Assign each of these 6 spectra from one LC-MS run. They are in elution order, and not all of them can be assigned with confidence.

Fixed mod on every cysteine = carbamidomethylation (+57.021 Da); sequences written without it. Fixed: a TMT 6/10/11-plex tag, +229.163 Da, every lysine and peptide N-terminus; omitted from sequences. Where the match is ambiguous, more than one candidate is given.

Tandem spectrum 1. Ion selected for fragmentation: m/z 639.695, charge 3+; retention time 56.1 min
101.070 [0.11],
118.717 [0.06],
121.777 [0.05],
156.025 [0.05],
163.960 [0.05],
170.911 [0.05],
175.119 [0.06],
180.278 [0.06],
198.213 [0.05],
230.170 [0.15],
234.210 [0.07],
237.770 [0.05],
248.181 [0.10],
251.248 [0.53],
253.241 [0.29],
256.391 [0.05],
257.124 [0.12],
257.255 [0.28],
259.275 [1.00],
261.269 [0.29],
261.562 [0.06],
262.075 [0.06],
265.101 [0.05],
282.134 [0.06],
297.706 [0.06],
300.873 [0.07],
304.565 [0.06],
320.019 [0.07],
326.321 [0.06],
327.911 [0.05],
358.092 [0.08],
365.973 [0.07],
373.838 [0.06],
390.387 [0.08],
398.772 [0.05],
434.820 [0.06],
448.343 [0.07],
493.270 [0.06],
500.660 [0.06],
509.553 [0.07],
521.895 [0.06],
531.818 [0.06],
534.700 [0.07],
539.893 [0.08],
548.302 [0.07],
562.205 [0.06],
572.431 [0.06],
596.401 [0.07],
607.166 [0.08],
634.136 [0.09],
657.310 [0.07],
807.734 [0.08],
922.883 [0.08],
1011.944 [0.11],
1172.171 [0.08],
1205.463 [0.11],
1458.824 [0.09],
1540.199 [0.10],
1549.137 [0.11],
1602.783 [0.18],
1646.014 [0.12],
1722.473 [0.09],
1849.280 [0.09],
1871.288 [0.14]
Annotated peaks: nothing assigned
ID: no peptide assigned

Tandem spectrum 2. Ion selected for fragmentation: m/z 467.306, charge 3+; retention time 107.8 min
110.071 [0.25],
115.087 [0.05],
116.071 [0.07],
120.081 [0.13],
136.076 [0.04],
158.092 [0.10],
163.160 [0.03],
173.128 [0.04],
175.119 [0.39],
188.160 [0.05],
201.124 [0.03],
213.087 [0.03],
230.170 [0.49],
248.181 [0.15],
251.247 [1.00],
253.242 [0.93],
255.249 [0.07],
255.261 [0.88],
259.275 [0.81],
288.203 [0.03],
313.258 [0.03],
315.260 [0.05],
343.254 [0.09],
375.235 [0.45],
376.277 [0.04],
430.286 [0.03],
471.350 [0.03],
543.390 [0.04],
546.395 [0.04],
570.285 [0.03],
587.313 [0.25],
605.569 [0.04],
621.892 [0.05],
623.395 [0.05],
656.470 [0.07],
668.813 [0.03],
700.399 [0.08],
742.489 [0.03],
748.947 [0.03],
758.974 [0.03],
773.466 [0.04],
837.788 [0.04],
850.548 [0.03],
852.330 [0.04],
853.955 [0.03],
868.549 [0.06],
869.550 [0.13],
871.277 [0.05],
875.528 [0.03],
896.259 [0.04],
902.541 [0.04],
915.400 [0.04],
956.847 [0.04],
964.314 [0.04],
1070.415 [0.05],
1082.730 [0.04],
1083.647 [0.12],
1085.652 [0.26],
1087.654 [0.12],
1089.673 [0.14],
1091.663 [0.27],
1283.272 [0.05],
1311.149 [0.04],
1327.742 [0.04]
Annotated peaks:
y1 +R: 175.12
y2 +L: 288.20
y3 +S: 375.24
y5 +PD: 587.31
y6 +L: 700.40
b1 +L: 343.25
y1-17: 158.09
y5-17: 570.29
a1: 315.26
cleaved tag: 230.17
ID: LKLPDSLR
Probability correct: 95%
Other contenders: none found

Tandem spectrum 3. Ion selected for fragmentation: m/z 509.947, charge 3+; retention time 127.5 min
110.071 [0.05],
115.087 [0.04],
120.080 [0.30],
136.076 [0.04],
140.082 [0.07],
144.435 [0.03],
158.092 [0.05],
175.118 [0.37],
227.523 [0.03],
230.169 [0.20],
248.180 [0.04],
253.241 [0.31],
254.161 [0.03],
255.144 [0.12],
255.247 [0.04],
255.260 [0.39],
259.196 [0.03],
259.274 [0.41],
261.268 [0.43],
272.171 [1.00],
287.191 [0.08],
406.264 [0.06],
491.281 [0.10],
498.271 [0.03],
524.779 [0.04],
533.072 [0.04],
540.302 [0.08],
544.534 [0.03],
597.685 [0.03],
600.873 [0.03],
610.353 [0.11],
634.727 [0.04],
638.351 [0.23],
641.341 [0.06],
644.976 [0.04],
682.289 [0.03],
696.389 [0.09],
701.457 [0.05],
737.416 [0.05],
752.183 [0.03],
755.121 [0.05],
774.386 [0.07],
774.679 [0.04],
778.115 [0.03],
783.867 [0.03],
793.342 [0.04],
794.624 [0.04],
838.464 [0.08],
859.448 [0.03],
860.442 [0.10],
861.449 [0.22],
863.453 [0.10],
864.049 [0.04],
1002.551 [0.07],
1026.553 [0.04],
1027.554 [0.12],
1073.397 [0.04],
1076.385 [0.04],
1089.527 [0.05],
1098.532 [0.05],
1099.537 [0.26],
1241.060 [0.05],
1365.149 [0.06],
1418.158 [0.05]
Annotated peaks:
y1 +R: 175.12
y2 +P: 272.17
b1 +G: 287.19
b3 +FG: 491.28
b4 +F: 638.35
b5 +V: 737.42
b6 +T: 838.46
y1-17: 158.09
y2-18: 254.16
y2-17: 255.14
y6-17: 774.39
a1: 259.20
a2: 406.26
a4: 610.35
imm(F): 120.08
cleaved tag: 230.17
ID: GFGFVTFRDPR
Probability correct: 98%
Other contenders: none found

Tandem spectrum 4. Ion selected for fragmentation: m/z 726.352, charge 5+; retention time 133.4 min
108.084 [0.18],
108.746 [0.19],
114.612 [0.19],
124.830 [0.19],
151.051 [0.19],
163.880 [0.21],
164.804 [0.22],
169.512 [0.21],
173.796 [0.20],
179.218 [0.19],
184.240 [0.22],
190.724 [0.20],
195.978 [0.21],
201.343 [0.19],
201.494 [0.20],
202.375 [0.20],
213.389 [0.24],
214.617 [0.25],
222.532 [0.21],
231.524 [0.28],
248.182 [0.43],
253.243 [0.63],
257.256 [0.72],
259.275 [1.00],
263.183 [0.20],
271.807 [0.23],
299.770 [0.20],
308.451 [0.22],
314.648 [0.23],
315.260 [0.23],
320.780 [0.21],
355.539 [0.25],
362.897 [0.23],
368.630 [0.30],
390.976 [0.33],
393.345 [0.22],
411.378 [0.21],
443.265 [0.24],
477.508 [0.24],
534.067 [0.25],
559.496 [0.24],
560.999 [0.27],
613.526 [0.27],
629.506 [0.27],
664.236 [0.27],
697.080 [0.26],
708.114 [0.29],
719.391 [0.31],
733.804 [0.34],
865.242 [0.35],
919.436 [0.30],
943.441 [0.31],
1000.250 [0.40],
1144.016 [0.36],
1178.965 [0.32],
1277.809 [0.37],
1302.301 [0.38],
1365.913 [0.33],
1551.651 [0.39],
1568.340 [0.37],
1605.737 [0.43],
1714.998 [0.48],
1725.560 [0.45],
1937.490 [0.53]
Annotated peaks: nothing assigned
ID: no peptide assigned

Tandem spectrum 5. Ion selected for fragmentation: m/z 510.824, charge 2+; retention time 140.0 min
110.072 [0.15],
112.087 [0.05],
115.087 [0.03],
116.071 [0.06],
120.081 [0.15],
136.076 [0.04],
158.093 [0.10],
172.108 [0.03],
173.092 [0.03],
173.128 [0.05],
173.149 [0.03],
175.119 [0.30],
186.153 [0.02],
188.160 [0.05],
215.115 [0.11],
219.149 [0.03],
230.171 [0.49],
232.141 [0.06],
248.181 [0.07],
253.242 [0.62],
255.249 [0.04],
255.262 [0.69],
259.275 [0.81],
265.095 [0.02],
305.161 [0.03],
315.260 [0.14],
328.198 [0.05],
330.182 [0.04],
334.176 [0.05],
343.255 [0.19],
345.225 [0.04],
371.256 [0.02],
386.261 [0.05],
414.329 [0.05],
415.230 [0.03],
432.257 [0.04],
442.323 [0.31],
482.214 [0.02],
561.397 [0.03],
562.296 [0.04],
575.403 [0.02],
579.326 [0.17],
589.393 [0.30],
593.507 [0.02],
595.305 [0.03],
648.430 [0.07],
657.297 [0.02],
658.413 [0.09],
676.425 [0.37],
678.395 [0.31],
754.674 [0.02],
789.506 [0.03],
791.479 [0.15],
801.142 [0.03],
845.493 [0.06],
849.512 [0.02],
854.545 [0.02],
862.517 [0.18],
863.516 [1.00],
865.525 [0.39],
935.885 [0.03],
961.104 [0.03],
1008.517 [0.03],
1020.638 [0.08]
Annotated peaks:
y1 +R: 175.12
y2 +G: 232.14
y3 +L: 345.23
y4 +S: 432.26
y5 +F: 579.33
y6 +V: 678.40
b1 +L: 343.26
b2 +V: 442.32
b3 +F: 589.39
b4 +S: 676.43
b5 +L: 789.51
y1-17: 158.09
y2-17: 215.12
y3-17: 328.20
y4-17: 415.23
y5-17: 562.30
b4-18: 658.41
a1: 315.26
a2: 414.33
a3: 561.40
a4: 648.43
parent: 1020.64
internal VFS: 334.18
imm(R-17): 112.09
imm(F): 120.08
cleaved tag: 230.17
ID: LVFSLGR
Probability correct: 95%
Other contenders: none found

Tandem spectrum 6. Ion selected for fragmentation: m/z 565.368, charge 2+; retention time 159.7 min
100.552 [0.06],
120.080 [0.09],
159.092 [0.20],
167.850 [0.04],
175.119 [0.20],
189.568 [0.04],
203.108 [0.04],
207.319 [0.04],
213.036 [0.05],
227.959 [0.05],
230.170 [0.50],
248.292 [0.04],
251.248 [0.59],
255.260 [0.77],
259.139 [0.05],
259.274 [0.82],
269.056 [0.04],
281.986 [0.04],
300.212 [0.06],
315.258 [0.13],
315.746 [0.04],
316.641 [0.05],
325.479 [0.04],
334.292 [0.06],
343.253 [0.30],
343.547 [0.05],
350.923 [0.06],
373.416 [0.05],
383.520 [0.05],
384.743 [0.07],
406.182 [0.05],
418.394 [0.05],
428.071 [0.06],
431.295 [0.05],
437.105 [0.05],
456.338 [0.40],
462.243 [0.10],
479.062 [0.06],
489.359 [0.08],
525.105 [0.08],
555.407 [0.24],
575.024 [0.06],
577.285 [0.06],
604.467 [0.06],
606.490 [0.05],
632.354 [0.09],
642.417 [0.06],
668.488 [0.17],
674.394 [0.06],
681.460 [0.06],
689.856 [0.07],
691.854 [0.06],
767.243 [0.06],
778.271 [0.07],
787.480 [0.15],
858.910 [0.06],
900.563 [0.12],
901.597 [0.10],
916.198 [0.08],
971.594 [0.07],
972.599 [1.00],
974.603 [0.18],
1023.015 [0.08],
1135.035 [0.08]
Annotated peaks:
y1 +R: 175.12
y3 +WT: 462.24
y5 +VI: 674.39
y6 +I: 787.48
b1 +L: 343.25
b2 +I: 456.34
b3 +V: 555.41
b4 +I: 668.49
y2-17: 259.14
a1: 315.26
imm(W): 159.09
cleaved tag: 230.17
ID: LIVIWTR
Probability correct: 45%
Other contenders: none of these (confidence 55%)

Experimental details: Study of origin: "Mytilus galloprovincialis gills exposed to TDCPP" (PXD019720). Taxon: Mytilus galloprovincialis. Experimental condition: run type: fraction series; material: gills; mixed conditions: control, solvent control (acetone) and TDCPP 10 µg/L at 7 and 28 days; extract: high pH reversed-phase peptide fraction; fraction: fraction 8. The digest was prepared with trypsin. The instrument was LTQ Orbitrap Elite.